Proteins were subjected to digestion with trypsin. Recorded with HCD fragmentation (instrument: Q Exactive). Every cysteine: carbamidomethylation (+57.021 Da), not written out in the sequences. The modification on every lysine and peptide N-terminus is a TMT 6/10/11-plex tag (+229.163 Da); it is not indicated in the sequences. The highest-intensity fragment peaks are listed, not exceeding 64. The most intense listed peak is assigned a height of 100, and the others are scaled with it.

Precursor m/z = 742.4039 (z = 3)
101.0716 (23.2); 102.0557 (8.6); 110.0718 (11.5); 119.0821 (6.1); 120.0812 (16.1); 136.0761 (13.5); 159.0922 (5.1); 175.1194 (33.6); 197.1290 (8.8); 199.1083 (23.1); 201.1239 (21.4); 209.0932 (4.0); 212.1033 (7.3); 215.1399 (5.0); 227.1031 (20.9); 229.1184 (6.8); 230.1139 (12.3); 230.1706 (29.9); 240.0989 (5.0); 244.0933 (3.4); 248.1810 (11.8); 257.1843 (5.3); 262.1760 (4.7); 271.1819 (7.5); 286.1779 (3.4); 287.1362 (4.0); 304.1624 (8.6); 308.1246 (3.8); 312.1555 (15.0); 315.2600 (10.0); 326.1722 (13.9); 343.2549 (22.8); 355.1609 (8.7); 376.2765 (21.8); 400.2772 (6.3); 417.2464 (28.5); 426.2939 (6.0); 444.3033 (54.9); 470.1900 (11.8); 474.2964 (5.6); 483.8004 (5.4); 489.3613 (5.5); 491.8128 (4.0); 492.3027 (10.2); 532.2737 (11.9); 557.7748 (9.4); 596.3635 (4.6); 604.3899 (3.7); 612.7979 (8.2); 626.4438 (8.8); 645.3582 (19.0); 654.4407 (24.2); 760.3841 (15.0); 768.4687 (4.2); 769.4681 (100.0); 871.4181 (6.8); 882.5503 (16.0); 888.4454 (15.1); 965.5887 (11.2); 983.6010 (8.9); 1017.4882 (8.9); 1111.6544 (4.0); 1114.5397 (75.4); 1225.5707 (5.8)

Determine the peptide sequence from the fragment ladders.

Precursor m/z 742.4039 at 3+ works out to 2224.190 Da neutral mass.

y-ion ladder, read starting at the C-terminus, from H2O plus a proton (19.018):
y1 175.1194: +156.1016 = R
y2 304.1624: +129.0430 = E
y3 417.2464: +113.0840 = L/I
y4 532.2737: +115.0273 = D
y5 645.3582: +113.0845 = L/I
y6 760.3841: +115.0259 = D
y7 888.4454: +128.0613 = Q
y8 1017.4882: +129.0428 = E
y9 1114.5397: +97.0515 = P
Delta mass, final y ion to intact peptide (MH+): 1110.66 = an unread stretch

b ladder as read from the N-terminus, with a proton (1.007) as the base:
b1 343.2549: +342.2476 = L/I with the terminal +229.16
b2 444.3033: +101.0484 = T
b4 654.4407: +210.1374 = a gap, perhaps L/I + P
b5 769.4681: +115.0274 = D
b6 882.5503: +113.0822 = L/I
b7 983.6010: +101.0507 = T
b8 1111.6544: +128.0534 = Q

These singly charged ions give only part of the sequence: LT{210.1374}DLTQPEQDLDLER. I and L are not distinguished.

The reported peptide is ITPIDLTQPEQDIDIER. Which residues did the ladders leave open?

The gap of 210.1374 is PI, calculated 210.137.
Calculated mass 2224.179 Da; observed 2224.190 Da.

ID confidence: very strong
Assignments: Q immonium 101.0716, E immonium 102.0557, y(1)+ 175.1194, internal LT-H2O 197.1290, internal TP 199.1083, internal ID-CO 201.1239, internal PE-H2O 209.0932, internal TQ-H2O 212.1033, internal LT 215.1399, internal PE 227.1031, internal ID 229.1184, internal TQ 230.1139, cleaved tag 230.1706, internal QD 244.0933, y(2)-NH3+ 287.1362, y(2)+ 304.1624, a(1)+ 315.2600, internal PID 326.1722, b(1)+ 343.2549, internal QPE 355.1609, y(3)+ 417.2464, b(2)-H2O+ 426.2939, b(2)+ 444.3033, internal PEQD 470.1900, y(4)+ 532.2737, y(9)++ 557.7748, y(10)-H2O++ 612.7979, a(4)+ 626.4438, y(5)+ 645.3582, b(4)+ 654.4407, y(6)+ 760.3841, b(5)+ 769.4681, y(7)-NH3+ 871.4181, b(6)+ 882.5503, y(7)+ 888.4454, b(7)-H2O+ 965.5887, b(7)+ 983.6010, y(8)+ 1017.4882, b(8)+ 1111.6544, y(9)+ 1114.5397, y(10)-NH3+ 1225.5707